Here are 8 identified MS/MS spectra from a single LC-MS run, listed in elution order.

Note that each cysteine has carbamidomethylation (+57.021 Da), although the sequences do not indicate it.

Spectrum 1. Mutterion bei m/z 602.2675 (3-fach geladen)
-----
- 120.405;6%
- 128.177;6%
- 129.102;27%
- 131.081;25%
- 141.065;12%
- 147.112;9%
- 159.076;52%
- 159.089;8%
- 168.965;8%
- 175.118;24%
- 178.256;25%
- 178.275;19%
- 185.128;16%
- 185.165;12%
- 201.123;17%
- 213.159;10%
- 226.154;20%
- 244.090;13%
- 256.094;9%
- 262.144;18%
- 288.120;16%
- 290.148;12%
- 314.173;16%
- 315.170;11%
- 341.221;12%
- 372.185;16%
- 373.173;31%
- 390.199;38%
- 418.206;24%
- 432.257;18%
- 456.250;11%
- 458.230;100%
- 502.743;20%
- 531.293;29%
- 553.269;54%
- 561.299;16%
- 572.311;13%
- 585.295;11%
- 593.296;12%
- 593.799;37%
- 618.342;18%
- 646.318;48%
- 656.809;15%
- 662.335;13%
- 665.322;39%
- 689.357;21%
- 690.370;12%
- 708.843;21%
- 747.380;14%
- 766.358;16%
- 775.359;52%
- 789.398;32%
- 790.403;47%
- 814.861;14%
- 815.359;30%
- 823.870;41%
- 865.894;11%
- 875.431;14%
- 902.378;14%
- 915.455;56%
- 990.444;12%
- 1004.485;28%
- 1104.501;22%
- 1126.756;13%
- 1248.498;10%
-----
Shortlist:
  GTDDSPKNSQEDLQDR (confidence 0.99)
Explained intensity: 36%; Observed mass: 1803.781 Da; Residues the ladder does not order: G1-T2, P6-K7
Annotation:
131.08 → a2
141.07 → b2-H2O
159.08 → b2
175.12 → y1
256.09 → b3-H2O
290.15 → y2
418.21 → y3
531.29 → y4
646.32 → y5
656.81 → y11-NH3²⁺
665.32 → y11²⁺
708.84 → y12²⁺
766.36 → y13²⁺
775.36 → y6
814.86 → y14-H2O²⁺
815.36 → b8
823.87 → y14²⁺
865.89 → y15-NH3²⁺
902.38 → b9
990.44 → y8
1104.50 → y9

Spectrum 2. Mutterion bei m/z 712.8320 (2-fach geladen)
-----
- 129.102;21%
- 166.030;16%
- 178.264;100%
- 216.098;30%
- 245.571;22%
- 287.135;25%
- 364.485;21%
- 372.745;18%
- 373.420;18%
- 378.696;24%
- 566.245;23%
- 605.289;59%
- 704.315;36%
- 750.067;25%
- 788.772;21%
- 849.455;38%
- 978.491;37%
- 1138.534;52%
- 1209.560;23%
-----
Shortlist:
  TNACEGKENFVR (confidence 0.90)
Explained intensity: 49%; Protein match: Neuroendocrine convertase 2 (Pcsk2, P21661); Position in protein: 490-501; Observed mass: 1423.649 Da; Residues the ladder does not order: T1-N2, G6-R12
Annotation:
216.10 → b2
287.14 → b3
605.29 → y10²⁺
704.32 → parent-NH3²⁺
849.46 → y7
978.49 → y8
1138.53 → y9
1209.56 → y10

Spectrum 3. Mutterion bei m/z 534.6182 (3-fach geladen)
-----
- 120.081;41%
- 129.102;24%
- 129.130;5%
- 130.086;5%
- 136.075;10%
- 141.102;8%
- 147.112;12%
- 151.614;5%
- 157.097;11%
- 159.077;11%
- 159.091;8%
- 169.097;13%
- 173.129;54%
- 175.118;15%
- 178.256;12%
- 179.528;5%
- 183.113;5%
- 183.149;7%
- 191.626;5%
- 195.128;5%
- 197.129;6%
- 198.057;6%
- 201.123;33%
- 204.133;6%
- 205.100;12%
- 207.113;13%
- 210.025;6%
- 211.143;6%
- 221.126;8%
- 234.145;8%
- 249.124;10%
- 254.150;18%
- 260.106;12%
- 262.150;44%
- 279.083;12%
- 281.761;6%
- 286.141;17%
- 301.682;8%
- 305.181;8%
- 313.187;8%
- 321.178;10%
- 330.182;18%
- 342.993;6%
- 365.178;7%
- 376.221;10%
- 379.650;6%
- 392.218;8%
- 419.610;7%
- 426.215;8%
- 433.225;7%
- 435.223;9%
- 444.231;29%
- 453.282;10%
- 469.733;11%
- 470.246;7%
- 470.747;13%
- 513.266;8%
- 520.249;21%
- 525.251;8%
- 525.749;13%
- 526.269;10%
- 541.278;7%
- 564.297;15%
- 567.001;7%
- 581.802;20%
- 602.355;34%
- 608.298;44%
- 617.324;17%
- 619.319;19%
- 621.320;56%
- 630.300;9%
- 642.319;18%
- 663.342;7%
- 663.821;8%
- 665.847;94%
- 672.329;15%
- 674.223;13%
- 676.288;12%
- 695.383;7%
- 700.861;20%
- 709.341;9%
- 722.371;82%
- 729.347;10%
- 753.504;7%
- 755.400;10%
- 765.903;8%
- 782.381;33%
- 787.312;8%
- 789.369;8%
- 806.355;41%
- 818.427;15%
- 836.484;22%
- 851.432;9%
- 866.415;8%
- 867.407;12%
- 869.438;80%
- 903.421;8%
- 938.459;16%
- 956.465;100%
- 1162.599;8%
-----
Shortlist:
  ASLPASEKTDPLASSK (confidence 0.99)
Explained intensity: 20%; Protein match: G protein-regulated inducer of neurite outgrowth 1 (Gprin1, Q3UNH4); Position in protein: 467-482; Observed mass: 1600.833 Da; Residues the ladder does not order: S6-K8, T9-D10, P11-L12
Annotation:
129.10 → y1-H2O
130.09 → y1-NH3
147.11 → y1
159.08 → b2
234.15 → y2
254.15 → b3-H2O
301.68 → y6²⁺
321.18 → y3
392.22 → y4
444.23 → y13³⁺
581.80 → y11²⁺
602.36 → y6
617.32 → y12²⁺
665.85 → y13²⁺
765.90 → y15²⁺
818.43 → y8
1162.60 → y11
Apparently also in the isolation window: ISFTGSTATGK, 2+, precursor 535.28. Ions: b2 201.12, y2 204.13, y3 305.18, y4 376.22, y6 564.30, y7 621.32, y8 722.37, y9 869.44, y10 956.47

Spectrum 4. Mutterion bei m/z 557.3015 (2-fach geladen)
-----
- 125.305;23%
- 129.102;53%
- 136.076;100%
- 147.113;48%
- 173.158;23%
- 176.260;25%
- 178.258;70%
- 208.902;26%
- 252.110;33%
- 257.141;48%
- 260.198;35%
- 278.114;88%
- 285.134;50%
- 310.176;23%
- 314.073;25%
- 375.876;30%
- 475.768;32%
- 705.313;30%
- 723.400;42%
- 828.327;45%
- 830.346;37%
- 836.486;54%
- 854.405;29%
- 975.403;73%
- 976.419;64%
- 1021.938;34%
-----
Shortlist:
  YNLYGKDLK (confidence 0.99)
Explained intensity: 42%; Protein match: Glutathione S-transferase A4 (Gsta4, P24472); Position in protein: 79-87; Observed mass: 1112.588 Da; Residues the ladder does not order: Y4-D7
Annotation:
129.10 → y1-H2O
136.08 → imm Y
147.11 → y1
260.20 → y2
278.11 → b2
475.77 → y8²⁺
723.40 → y6
836.49 → y7
854.41 → b7

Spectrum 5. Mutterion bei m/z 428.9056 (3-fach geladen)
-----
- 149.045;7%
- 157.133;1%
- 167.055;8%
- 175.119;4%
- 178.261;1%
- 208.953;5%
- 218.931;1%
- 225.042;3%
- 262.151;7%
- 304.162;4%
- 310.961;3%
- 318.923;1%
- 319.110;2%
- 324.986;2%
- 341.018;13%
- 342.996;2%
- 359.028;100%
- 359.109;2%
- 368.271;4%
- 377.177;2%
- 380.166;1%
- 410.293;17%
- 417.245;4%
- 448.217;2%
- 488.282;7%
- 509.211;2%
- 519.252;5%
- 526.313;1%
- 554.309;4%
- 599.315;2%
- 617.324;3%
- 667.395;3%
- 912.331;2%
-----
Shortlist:
  FLHGVIVAADSR (confidence 0.90)
Explained intensity: 12%; Protein match: Proteasome subunit beta type-5 (Psmb5, O55234); Position in protein: 67-78; Observed mass: 1283.695 Da; Residues the ladder does not order: F1-V5
Annotation:
175.12 → y1
262.15 → y2
377.18 → y3
448.22 → y4
519.25 → y5
526.31 → a5
554.31 → b5
667.40 → b6

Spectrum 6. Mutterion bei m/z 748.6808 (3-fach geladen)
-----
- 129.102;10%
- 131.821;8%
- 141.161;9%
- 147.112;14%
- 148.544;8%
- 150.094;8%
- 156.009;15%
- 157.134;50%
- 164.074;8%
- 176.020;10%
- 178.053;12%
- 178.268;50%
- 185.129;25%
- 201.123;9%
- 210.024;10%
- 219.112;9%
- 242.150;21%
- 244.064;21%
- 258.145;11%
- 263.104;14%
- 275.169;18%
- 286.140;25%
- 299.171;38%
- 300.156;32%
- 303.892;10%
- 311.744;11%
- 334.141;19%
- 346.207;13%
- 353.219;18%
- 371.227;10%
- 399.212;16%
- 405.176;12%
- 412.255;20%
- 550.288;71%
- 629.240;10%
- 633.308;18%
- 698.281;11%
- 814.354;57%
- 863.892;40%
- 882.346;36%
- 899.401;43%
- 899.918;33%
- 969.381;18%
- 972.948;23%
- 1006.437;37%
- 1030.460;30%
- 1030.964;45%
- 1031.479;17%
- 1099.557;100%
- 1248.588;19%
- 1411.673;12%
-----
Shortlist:
  ALDFAVSEYNKGSNDAYHSR (confidence 0.90)
Explained intensity: 39%; Protein match: Cystatin-C (Cst3, P21460); Position in protein: 46-65; Observed mass: 2243.021 Da; Residues the ladder does not order: A1-L2, S7-Y9, N10-K11, G12-D15, A16-Y17, H18-R20
Annotation:
157.13 → a2
185.13 → b2
258.15 → int. AVS
300.16 → b3
334.14 → int. DFA
399.21 → y3
633.31 → y5
814.35 → y14²⁺
863.89 → y15²⁺
899.40 → y16²⁺
972.95 → y17²⁺
1006.44 → y9
1030.46 → y18²⁺
1030.96 → y18²⁺ 13C
1248.59 → y11

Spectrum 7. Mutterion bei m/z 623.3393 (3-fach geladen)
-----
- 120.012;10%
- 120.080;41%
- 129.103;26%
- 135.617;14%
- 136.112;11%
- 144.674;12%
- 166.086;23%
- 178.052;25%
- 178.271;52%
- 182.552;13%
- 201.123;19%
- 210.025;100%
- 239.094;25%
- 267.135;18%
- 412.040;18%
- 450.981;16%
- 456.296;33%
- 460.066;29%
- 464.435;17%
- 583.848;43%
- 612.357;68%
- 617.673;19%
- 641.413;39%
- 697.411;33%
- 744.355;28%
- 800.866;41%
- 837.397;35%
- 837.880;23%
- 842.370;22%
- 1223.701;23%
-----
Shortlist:
  LSCNGLGPSDLLGKPLAR (confidence 0.90)
Explained intensity: 32%; Observed mass: 1866.996 Da; Residues the ladder does not order: L1-S2, C3-N4, G5-L6, P8-L12, G13-K14, P15-R18
Annotation:
201.12 → b2
456.30 → y4
583.85 → y11²⁺
612.36 → y12²⁺
617.67 → parent-NH3³⁺
641.41 → y6
697.41 → y14²⁺
1223.70 → y12

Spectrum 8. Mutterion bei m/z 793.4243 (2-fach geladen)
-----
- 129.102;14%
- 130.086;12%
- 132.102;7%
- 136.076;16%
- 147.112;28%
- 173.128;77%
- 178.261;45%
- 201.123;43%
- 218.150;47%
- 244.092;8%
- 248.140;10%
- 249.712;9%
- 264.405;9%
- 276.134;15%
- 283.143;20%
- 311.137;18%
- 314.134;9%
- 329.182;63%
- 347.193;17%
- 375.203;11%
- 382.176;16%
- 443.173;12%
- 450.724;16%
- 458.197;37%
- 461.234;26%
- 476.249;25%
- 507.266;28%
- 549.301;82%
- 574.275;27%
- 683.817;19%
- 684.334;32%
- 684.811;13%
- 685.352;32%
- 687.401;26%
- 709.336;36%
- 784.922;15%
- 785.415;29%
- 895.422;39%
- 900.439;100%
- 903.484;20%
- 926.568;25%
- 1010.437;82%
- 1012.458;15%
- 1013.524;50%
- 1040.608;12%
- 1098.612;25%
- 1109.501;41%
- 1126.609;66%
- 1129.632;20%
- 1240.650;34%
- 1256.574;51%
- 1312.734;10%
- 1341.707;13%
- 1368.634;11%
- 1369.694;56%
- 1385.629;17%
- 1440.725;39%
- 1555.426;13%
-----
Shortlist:
  KEGLDEVAGIINEAK (confidence 0.90)
Explained intensity: 19%; Protein match: Cytoskeleton-associated protein 5 (Ckap5, A2AGT5); Position in protein: 878-892; Observed mass: 1584.834 Da; Residues the ladder does not order: K1-G9
Annotation:
129.10 → y1-H2O
130.09 → y1-NH3
147.11 → y1
201.12 → y2-NH3
218.15 → y2
329.18 → y3-H2O
347.19 → y3
461.23 → y4
687.40 → y6
1440.73 → y14-NH3
Apparently also in the isolation window: SIQFVDWCPTGFK, 2+, precursor 792.88. Ions: b4 476.25, y5 549.30, y6 709.34, y8 1010.44, y9 1109.50, y10 1256.57

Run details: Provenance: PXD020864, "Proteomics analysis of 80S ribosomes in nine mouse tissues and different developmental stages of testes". Organism of origin: Mus musculus. 80S monosomes isolated; proteins extracted in urea buffer, trypsin digested, desalted on tC18 Sep-Pak; nanoLC (Easy-nLC 1200, PepMap C18 trap and 25 cm analytical column) coupled to Orbitrap Fusion Lumos. Conditions of this sample: material: brain; time: adult; extract: 80S ribosome (monosome) proteins. Digest: trypsin. MS instrument: Orbitrap Fusion Lumos | fragmentation: HCD.